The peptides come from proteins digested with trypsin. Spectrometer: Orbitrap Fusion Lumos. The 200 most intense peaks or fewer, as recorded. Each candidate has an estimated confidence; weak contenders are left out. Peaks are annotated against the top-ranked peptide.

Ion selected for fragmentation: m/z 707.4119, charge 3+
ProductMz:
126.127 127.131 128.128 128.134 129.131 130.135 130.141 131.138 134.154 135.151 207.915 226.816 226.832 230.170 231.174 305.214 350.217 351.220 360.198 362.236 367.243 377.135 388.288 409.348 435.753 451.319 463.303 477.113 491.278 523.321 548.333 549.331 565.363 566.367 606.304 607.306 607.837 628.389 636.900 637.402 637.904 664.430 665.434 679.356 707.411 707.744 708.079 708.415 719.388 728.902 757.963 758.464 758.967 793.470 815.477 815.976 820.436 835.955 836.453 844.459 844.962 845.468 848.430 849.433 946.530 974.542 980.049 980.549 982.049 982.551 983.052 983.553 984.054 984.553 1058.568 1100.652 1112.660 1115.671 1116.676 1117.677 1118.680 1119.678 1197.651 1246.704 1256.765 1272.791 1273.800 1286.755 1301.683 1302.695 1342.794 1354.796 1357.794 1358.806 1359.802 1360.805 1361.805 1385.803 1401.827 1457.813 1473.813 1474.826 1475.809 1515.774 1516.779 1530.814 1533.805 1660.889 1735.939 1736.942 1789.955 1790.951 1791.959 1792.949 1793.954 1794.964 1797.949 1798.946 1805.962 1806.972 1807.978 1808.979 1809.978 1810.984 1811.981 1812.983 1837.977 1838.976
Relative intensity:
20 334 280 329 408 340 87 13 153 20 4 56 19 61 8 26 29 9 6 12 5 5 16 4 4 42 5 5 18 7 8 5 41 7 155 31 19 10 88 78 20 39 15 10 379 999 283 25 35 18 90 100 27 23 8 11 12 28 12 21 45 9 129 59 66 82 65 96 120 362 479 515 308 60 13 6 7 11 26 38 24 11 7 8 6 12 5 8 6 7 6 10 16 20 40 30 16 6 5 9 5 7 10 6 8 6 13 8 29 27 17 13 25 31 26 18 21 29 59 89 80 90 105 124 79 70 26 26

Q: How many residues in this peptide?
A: 13 residues long.

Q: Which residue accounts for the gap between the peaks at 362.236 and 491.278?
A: With a residue mass of 129.043, glutamate (E) matches the gap of 129.042.

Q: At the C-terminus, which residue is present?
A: Lysine, written K.

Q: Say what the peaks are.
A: 451.319 y(1), 565.363 y(2), 664.430 y(3), 793.470 y(4), 1272.791 y(8), 636.900 y(8)^2, 1401.827 y(9), 757.963 y(10)^2, 815.477 y(11)^2, 362.236 b(1), 491.278 b(2), 606.304 b(3), 719.388 b(4), 848.430 b(5), 1058.568 b(7), 607.837 b(8)^2, 728.902 b(10)^2, 548.333 y(2)-NH3, 523.321 y(6)-NH3^2, 628.389 y(8)-NH3^2, 1197.651 b(8)-NH3, 820.436 a(5), 707.411 parent^3, 367.243 int PLR, 305.214 cleaved tag, 126.127 reporter, 127.131 reporter, 128.128 reporter, 128.134 reporter, 129.131 reporter, 130.135 reporter, 130.141 reporter, 131.138 reporter, 134.154 reporter, 135.151 reporter, 549.331 y(2)-NH3 M+1, 566.367 y(2) M+1, 607.306 b(3) M+1, 637.402 y(8)^2 M+1, 637.904 y(8)^2 M+2, 665.434 y(3) M+1, 758.464 y(10)^2 M+1, 758.967 y(10)^2 M+2, 815.976 y(11)^2 M+1, 849.433 b(5) M+1, 1273.800 y(8) M+1

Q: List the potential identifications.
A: [TMTpro]-GEDIEPLRLEVNK[TMTpro] [99%]

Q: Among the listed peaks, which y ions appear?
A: y1, y2, y3, y4, y8, y9, y10 and y11.